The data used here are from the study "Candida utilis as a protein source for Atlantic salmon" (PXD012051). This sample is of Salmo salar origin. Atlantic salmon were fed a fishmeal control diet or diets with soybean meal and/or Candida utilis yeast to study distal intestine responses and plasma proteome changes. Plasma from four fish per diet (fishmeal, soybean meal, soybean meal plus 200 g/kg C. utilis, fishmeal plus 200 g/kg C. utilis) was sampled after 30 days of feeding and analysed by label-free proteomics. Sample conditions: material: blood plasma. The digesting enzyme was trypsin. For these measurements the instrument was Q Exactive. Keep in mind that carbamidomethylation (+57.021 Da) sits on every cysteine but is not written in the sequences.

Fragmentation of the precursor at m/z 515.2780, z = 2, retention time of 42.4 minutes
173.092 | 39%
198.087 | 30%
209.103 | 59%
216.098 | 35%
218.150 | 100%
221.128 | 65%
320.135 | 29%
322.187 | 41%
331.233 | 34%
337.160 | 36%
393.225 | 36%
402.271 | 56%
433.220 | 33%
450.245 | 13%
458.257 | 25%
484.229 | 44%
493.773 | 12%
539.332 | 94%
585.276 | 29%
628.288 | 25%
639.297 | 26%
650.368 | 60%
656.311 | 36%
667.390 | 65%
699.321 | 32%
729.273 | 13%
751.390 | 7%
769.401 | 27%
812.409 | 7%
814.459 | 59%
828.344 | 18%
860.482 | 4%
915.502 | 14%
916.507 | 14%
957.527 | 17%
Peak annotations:
y_2 +AK: 218.150
y_3 +I: 331.233
y_4 +A: 402.271
y_5 +H: 539.332
y_6 +Q: 667.390
y_7 +F: 814.459
y_8 +T: 915.502
y_8^2+: 458.257
b_2 +[+43.0058]-AT: 216.098
b_5 +FQH: 628.288
b_6 +A: 699.321
b_7 +I: 812.409
y_6-17: 650.368
b_2-18: 198.087
b_8-18^2+: 433.220
internal-HA: 209.103
internal-HAI: 322.187
internal-QHA: 337.160
internal-HAIA: 393.225
internal-QHAI: 450.245
internal-FQHA: 484.229
y_8 isotope: 916.507
Ranked matches:
* [+43.0058]-ATFQHAIAK (more likely than not, 80%)
Measured neutral mass: 1028.541 Da